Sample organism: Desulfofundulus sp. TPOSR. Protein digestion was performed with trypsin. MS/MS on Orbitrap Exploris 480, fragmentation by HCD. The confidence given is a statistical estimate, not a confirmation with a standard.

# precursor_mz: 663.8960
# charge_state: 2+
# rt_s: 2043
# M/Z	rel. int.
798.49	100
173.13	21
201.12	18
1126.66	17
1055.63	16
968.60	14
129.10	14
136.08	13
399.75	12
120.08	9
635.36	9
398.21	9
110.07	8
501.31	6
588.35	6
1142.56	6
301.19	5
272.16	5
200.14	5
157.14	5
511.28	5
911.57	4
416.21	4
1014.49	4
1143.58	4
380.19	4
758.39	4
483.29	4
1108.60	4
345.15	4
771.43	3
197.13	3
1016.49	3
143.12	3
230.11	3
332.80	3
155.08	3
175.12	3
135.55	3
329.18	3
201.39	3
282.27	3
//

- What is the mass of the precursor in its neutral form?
  The value is 1325.777 Da, the product of (m/z − 1.00728) and 2.

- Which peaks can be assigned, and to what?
  - y1 +R, 175.12
- y5, 501.31
- y6 +S, 588.35
- y8 +PL, 798.49
- y8 2+, 399.75
- y9 +L, 911.57
- y10 +G, 968.60
- y11 +S, 1055.63
- y12 +A, 1126.66
- b2 +SI, 201.12
- b3 +A, 272.16
- b5 +SG, 416.21
- b5-H2O, 398.21
- b6-H2O, 511.28
- a2, 173.13
- internal-IASG, 329.18

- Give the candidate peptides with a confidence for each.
  SIASGLPLSGVIGR (0.99)

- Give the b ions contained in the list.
  b2, b3 and b5.

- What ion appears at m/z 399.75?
  The ion y8 2+ gives the peak at m/z 399.75; it corresponds to the last 8 residues (PLSGVIGR), charge 2+.

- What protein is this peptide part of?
  (S)-3-amino-2-methylpropionate transaminase (SAMN02745219_03246, A0A1M6LV49, Desulfofundulus thermosubterraneus), residues 286 to 299.

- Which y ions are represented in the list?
  y1, y5, y6, y8, y9, y10, y11 and y12.